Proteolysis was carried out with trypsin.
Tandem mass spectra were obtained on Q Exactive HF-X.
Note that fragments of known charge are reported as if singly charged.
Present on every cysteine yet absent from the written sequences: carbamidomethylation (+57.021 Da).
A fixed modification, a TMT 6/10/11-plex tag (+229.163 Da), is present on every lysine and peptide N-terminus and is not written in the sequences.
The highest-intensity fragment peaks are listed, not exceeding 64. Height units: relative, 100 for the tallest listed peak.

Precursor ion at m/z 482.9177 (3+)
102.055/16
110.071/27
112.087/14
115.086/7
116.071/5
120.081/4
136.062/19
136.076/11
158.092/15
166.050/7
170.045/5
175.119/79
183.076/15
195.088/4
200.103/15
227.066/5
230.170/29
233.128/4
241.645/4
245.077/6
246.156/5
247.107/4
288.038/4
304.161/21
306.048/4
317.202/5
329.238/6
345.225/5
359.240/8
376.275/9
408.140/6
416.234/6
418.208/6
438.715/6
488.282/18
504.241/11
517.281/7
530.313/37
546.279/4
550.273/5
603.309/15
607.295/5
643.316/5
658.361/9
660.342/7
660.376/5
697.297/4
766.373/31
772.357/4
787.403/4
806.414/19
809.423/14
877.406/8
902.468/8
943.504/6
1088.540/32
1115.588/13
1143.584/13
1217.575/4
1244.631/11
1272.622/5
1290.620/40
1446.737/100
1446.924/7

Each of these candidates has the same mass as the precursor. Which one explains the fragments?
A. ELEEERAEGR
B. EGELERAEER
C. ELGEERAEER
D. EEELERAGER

Candidate B: EGELERAEER. b and y ion matches: 3 for A, 12 for B, 10 for C and 5 for D.

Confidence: 99%
Annotation: immonium E 102.06; immonium R-NH3 112.09; y1-NH3 158.09; y1 175.12; whole tag 230.17; y2 304.16; b2 416.23; y4 504.24; a3 517.28; y5-NH3 643.32; b4 658.36; y5 660.34; y6-NH3 772.36; b5 787.40; y7 902.47; b6 943.50; y9 1088.54; a8 1115.59; b8 1143.58; a9 1244.63; b9 1272.62; parent 1446.74